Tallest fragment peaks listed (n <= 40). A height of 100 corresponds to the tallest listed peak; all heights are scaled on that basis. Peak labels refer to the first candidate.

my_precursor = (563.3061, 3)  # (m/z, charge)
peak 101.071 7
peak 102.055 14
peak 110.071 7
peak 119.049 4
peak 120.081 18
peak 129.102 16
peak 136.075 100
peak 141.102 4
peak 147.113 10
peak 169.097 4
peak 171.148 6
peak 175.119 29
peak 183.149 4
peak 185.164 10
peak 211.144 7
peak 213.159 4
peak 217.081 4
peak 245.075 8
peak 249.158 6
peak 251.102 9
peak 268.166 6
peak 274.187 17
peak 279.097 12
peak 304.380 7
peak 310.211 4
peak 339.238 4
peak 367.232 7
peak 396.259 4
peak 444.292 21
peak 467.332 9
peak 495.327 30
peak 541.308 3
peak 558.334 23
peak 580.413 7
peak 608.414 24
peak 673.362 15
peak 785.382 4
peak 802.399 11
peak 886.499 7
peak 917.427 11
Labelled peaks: nothing assigned
Assignment: unknown
Observed mass: 1686.896 Da

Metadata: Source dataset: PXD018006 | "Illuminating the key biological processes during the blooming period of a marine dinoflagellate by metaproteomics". The analysed material came from Prorocentrum donghaiense. Sample conditions: material: cells (field phytoplankton); setting: coastal sea, dinoflagellate bloom area; extract: tryptic peptides, high-pH reversed-phase fraction. Protease used: trypsin. Data were collected with HCD fragmentation on Q Exactive HF.